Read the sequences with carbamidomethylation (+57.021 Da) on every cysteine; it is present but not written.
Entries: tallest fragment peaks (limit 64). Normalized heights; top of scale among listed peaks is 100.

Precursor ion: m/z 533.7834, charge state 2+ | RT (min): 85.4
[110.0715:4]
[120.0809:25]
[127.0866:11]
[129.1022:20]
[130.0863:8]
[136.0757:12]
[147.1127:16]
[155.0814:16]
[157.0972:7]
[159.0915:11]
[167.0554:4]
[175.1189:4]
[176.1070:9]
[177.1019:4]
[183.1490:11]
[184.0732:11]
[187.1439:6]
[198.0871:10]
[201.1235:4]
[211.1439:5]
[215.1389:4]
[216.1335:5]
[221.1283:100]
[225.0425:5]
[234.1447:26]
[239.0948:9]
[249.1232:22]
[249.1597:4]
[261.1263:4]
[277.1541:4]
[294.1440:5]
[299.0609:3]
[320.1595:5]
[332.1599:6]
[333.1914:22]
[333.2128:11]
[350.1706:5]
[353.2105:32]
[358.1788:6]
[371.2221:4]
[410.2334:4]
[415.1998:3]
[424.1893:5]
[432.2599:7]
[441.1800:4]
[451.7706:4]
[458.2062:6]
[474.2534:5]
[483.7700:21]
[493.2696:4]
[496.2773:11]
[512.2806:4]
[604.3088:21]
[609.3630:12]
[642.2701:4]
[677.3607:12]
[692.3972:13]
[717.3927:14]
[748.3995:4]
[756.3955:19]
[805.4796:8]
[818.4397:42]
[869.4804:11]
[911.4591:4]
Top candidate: TFTLGDVWK
Confidence: confident, 99%
Elemental formula: C51H75N11O14 | Theoretical neutral mass: 1065.5495 Da | Bonds covered: 6 of 8 | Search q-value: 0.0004 | Protein: Protein MM3350-like domain (A0A0F7SS78) | Residues: 107-115
Peak assignments: 221.1283 [a2+], 818.4397 [y7+], 120.0809 [F immonium], 333.1914 [y2+], 249.1232 [b2+], 604.3088 [y5+], 129.1022 [y1-H2O+], 147.1127 [y1+], 717.3927 [y6+], 159.0915 [W immonium], 130.0863 [y1-NH3+], 432.2599 [y3+], 458.2062 [internal GDVW], 332.1599 [b3-H2O+], 187.1439 [internal TL-CO], 350.1706 [b3+], 294.1440 [y5-NH3++], 474.2534 [y8-H2O++], 215.1389 [internal TL]

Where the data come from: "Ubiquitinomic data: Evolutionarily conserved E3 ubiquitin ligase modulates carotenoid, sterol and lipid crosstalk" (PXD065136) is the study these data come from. Taxon: Phaffia rhodozyma. Proteins were extracted from 12 h cultures in urea buffer, alkylated with iodoacetamide, digested with trypsin and desalted on C18. K-ε-GG peptides were enriched by antibody. Analysis used nanoLC C18 on a Q Exactive HF-X in positive mode, DDA top20 with HCD. Recorded for this sample: strain: CBS 6938; genotype: wild type; material: cells; time: 12 h culture; extract: K-ε-GG ubiquitin remnant peptide enrichment. Protease used: trypsin. Which instrument and fragmentation? Q Exactive HF-X and HCD.